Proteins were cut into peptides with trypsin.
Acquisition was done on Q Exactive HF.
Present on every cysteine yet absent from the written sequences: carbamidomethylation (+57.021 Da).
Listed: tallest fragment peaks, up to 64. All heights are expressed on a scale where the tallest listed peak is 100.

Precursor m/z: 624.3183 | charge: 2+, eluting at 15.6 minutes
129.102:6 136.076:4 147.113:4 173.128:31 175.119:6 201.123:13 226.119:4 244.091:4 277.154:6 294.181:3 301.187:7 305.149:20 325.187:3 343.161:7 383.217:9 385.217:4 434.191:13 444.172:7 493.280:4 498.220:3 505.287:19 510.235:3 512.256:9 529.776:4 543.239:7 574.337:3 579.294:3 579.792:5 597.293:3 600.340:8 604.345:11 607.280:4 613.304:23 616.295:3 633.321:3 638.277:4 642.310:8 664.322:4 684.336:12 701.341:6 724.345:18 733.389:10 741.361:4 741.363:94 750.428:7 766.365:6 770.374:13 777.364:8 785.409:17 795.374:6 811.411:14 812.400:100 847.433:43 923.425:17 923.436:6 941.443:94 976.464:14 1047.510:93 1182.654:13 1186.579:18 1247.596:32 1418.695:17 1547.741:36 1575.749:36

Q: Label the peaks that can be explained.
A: {"y1-H2O": 129.102, "y1": 147.113, "a2": 173.128, "b2": 201.123, "int. NEV": 343.161, "int. AENE": 444.172, "b5-NH3": 498.220, "y5": 604.345, "y6": 733.389, "y7": 847.433, "y9": 1047.510}

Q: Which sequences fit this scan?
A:
1. TVAENEVVQMK	confident

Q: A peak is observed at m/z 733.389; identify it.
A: m/z 733.389 is due to y6, that is, the last 6 residues (EVVQMK), charge 1+.